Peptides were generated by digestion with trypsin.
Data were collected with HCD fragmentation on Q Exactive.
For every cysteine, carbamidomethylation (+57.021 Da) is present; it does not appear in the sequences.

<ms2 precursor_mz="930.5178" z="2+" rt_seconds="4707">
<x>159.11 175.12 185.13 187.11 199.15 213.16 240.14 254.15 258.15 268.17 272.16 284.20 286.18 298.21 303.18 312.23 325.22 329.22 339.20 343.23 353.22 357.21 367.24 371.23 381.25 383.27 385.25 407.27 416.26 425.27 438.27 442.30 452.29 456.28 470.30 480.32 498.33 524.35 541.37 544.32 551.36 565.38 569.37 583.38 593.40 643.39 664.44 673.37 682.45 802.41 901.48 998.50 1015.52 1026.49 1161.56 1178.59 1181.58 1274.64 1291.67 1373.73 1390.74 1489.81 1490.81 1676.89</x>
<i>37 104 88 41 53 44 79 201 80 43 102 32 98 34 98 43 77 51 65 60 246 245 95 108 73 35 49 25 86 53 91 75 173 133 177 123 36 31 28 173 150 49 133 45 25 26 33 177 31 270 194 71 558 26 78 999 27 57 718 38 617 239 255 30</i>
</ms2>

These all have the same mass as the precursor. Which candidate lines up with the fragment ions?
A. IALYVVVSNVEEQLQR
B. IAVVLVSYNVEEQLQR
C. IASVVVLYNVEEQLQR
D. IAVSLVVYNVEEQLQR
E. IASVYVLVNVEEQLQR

It's C: IASVVVLYNVEEQLQR. A count of matched b and y ions gives 10 for A, 13 for B, 18 for C, 15 for D and 12 for E.

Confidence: 99%
Peak labels:
| m/z | ion |
|---|---|
| 159.11 | internal-SV-CO |
| 175.12 | y1 |
| 185.13 | b2 |
| 187.11 | internal-SV |
| 199.15 | internal-VV |
| 213.16 | internal-VL |
| 240.14 | internal-ASV-H2O |
| 254.15 | b3-H2O |
| 258.15 | internal-ASV |
| 268.17 | internal-SVV-H2O |
| 272.16 | b3 |
| 286.18 | internal-SVV |
| 298.21 | internal-VVV |
| 303.18 | y2 |
| 312.23 | internal-VVL |
| 343.23 | a4 |
| 353.22 | b4-H2O |
| 357.21 | internal-ASVV |
| 371.23 | b4 |
| 385.25 | internal-SVVV |
| 416.26 | y3 |
| 442.30 | a5 |
| 452.29 | b5-H2O |
| 470.30 | b5 |
| 541.37 | a6 |
| 544.32 | y4 |
| 551.36 | b6-H2O |
| 569.37 | b6 |
| 664.44 | b7-H2O |
| 673.37 | y5 |
| 682.45 | b7 |
| 802.41 | y6 |
| 901.48 | y7 |
| 998.50 | y8-NH3 |
| 1015.52 | y8 |
| 1161.56 | y9-NH3 |
| 1178.59 | y9 |
| 1274.64 | y10-NH3 |
| 1291.67 | y10 |
| 1373.73 | y11-NH3 |
| 1390.74 | y11 |
| 1489.81 | y12 |
| 1490.81 | y12 iso1 |